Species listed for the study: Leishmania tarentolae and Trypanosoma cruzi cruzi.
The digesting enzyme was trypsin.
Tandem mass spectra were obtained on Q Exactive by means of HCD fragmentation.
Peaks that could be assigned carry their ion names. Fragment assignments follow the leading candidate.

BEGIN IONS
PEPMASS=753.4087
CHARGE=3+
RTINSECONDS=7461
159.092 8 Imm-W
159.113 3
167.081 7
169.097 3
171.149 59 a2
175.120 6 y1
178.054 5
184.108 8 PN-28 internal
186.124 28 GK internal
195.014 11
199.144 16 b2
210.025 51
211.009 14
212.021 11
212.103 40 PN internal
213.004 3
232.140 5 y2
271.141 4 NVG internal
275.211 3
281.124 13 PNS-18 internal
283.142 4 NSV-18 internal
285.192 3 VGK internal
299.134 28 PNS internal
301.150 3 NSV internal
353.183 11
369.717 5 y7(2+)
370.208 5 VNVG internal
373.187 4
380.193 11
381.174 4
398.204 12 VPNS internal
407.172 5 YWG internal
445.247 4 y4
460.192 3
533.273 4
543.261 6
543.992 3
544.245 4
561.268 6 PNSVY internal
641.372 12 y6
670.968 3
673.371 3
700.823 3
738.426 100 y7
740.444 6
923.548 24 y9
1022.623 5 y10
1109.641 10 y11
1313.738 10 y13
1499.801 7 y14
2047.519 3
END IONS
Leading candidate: VVPNSVYWGFSVGKPPVNVGR
Posterior probability: 99%
Mods: none
Formula: C106H160N28O27
Matched intensity: 70%
Bonds covered: 11 of 20
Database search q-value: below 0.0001
Neutral mass: 2257.204 Da
Residues whose order the peaks leave open: P3-Y7, G9-F10, G13-K14, P16-V17, N18-V19